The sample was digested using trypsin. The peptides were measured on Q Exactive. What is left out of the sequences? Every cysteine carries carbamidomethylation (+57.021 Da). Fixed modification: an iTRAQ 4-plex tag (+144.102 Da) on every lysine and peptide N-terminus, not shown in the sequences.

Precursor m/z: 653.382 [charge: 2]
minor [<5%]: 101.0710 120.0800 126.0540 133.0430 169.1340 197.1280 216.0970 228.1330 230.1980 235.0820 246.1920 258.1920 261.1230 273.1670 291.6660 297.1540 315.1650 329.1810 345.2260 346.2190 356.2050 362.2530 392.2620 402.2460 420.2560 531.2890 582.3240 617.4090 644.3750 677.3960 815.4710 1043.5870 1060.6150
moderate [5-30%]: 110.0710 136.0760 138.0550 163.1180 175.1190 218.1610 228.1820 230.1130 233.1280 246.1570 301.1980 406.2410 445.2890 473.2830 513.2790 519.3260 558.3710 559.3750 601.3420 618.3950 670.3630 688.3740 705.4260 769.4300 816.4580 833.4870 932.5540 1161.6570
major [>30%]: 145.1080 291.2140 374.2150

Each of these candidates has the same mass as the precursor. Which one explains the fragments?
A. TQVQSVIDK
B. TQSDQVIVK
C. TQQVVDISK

The answer is TQVQSVIDK, option A.

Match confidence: firm, 99%
Fragment assignments: 291.2140 -> y(1) +K; 406.2410 -> y(2) +D; 519.3260 -> y(3) +I; 618.3950 -> y(4) +V; 705.4260 -> y(5) +S; 833.4870 -> y(6) +Q; 932.5540 -> y(7) +V; 1060.6150 -> y(8) +Q; 246.1570 -> b(1) +T; 374.2150 -> b(2) +Q; 473.2830 -> b(3) +V; 601.3420 -> b(4) +Q; 688.3740 -> b(5) +S; 815.4710 -> y(6)-18; 816.4580 -> y(6)-17; 1043.5870 -> y(8)-17; 356.2050 -> b(2)-18; 670.3630 -> b(5)-18; 769.4300 -> b(6)-18; 218.1610 -> a(1); 346.2190 -> a(2); 445.2890 -> a(3); 644.3750 -> parent-18^2; 216.0970 -> int. QS; 228.1330 -> int. QV; 297.1540 -> int. VQS-18; 315.1650 -> int. VQS; 101.0710 -> imm(Q); 145.1080 -> whole tag